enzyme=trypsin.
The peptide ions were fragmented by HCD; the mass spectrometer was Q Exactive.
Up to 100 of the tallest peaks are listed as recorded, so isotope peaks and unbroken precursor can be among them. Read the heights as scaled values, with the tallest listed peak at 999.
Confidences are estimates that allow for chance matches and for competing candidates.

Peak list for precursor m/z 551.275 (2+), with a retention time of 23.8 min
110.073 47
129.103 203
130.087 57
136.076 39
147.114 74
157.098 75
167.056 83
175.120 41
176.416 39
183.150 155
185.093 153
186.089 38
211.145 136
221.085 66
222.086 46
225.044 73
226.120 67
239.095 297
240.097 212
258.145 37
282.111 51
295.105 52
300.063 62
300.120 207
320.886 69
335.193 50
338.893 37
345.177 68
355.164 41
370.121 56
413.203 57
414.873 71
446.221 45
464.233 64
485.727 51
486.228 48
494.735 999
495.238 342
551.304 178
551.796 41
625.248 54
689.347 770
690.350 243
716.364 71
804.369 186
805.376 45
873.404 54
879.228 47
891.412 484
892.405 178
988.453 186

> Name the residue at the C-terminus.
Lysine (K).

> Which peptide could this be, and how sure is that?
LPSDPQESTK (confident)

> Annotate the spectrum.
129.103 is y1-H2O, 130.087 is y1-NH3, 147.114 is y1, 157.098 is int. PS-CO, 183.150 is a2, 185.093 is int. PS, 211.145 is b2, 226.120 is int. PQ, 282.111 is int. PSD-H2O, 300.120 is int. PSD, 335.193 is y3, 345.177 is y6^2, 355.164 is int. PQE, 413.203 is b4, 446.221 is y4-H2O, 464.233 is y4, 485.727 is y9-H2O^2, 486.228 is y9-H2O^2+i, 494.735 is y9^2, 495.238 is y9^2+i, 689.347 is y6, 690.350 is y6+i, 804.369 is y7, 805.376 is y7+i, 873.404 is y8-H2O, 891.412 is y8, 988.453 is y9